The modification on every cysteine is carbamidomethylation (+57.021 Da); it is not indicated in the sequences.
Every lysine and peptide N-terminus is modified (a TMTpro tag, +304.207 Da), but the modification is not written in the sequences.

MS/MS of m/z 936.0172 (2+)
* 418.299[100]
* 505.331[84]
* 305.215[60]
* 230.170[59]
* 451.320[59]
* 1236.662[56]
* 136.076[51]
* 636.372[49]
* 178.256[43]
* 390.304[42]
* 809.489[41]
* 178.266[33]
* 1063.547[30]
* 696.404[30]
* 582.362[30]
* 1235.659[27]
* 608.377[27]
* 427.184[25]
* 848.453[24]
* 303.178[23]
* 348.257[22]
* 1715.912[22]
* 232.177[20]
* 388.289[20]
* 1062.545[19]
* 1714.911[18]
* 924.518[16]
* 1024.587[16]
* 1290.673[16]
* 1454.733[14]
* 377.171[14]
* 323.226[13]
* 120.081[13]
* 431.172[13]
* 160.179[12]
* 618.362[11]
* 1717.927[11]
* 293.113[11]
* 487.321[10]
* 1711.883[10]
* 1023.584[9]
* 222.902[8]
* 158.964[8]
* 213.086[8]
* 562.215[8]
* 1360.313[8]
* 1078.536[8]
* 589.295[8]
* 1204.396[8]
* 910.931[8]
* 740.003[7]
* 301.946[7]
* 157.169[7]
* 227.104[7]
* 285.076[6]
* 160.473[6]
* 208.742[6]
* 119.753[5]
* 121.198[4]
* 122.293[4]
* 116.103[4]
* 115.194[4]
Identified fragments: 451.32 y1, 582.36 y2, 696.40 y3, 809.49 y4, 924.52 y5, 1023.58 y6, 1235.66 y8, 418.30 b1, 505.33 b2, 636.37 b3, 848.45 b5, 1062.55 b7, 487.32 b2-H2O, 618.36 b3-H2O, 390.30 a1, 608.38 a3, 213.09 int PD, 427.18 int PDVD, 305.22 whole tag
Candidate: ISMPDVDLNMK (prob. 0.99)
Calculated mass: 1870.0189 Da
Species: Mus musculus
Observed mass: 1870.020 Da

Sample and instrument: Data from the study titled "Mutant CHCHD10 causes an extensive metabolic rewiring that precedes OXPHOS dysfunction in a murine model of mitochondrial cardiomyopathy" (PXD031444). The origin of the sample is Mus musculus. Peptides were produced with trypsin as the protease. The mass spectrometer used was Orbitrap Fusion Lumos, with HCD as the fragmentation method.